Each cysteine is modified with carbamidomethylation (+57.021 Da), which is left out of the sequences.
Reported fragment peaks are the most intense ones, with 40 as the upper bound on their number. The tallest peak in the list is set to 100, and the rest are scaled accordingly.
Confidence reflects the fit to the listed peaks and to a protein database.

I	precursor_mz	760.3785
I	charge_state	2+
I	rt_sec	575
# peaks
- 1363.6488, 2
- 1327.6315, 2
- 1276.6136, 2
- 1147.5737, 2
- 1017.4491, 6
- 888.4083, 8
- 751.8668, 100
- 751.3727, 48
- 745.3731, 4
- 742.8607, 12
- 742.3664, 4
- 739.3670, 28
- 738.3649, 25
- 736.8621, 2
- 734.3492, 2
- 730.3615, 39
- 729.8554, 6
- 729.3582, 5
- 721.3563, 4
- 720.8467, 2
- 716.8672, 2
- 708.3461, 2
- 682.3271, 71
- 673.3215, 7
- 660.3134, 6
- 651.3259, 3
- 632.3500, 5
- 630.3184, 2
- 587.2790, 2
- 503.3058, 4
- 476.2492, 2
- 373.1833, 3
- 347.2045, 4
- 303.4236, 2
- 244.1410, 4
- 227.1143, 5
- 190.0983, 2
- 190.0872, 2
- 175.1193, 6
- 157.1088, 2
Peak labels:
175.1193,y1
347.2045,y3
503.3058,y4
632.3500,y5
1147.5737,y10
1276.6136,y11
716.8672,y12^2+
244.1410,b2
373.1833,b3
630.3184,b6
888.4083,b8
1017.4491,b9
587.2790,b10^2+
673.3215,b12^2+
157.1088,y1-18
708.3461,y12-17^2+
227.1143,b2-17
1327.6315,b12-18
751.3727,parent-18^2+
751.8668,parent-17^2+
Likeliest peptide: SRESVAEEERATR (prob. 0.99)
Modifications: none; Elemental formula: C59H102N22O25; Theoretical neutral mass: 1518.7386 Da; Precursor error: +2.5 ppm; Intensity explained: 49%; Cleavages seen: 8 of 12; From protein: Dihydrolipoamide acetyltransferase component of pyruvate dehydrogenase complex (NITINOP_0947, A0A0S4KWC8); Organism: Candidatus Nitrospira; Residues the ladder does not order: S4-A6, A11-T12

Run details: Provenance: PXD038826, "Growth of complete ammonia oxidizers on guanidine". Sample origin: Candidatus Nitrospira inopinata. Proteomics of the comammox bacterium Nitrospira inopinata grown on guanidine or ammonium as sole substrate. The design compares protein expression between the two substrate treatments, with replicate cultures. Proteins were subjected to digestion with trypsin. MS/MS on Q Exactive HF, fragmentation by HCD.